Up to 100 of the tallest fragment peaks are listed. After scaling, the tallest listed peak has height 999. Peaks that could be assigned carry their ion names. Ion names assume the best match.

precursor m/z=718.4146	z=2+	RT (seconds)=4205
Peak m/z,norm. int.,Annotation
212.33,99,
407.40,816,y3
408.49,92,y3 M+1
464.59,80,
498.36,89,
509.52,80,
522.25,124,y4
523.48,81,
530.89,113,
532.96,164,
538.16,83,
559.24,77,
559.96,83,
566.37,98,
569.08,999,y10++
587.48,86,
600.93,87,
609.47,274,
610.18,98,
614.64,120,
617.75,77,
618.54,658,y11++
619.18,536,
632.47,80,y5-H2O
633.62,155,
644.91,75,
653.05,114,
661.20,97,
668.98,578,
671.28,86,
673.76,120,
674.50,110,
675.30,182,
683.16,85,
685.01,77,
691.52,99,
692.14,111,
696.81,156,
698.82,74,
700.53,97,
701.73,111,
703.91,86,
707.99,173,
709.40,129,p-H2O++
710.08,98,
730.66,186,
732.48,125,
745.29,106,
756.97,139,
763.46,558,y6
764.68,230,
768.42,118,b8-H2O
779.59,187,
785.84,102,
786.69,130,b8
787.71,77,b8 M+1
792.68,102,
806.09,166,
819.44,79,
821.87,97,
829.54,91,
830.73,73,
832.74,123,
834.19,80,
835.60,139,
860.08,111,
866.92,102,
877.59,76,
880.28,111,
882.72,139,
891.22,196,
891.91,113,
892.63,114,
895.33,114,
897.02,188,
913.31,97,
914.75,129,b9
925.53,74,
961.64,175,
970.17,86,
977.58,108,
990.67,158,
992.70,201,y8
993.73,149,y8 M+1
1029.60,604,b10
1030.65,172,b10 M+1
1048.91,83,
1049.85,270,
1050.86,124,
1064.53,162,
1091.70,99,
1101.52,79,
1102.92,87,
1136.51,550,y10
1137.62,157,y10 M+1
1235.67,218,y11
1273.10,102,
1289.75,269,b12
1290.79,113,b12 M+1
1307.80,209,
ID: SLVSGTKLQDFLK (secure, 99%)
Modified residues: none
Backbone bonds with an ion: 8 of 12
Neutral mass: 1434.815 Da
Order not shown by the fragments: S1-L2, S4-G5, T6-K7, F11-L12

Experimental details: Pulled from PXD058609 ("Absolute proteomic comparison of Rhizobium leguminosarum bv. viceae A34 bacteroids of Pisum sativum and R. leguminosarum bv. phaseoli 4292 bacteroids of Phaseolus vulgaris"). Experimental condition: material: root nodule bacteroids. Peptides were produced with trypsin as the protease. The spectra come from LTQ Orbitrap, and fragmentation was by CID. Fragment masses are of low resolution, good to about 0.5 m/z.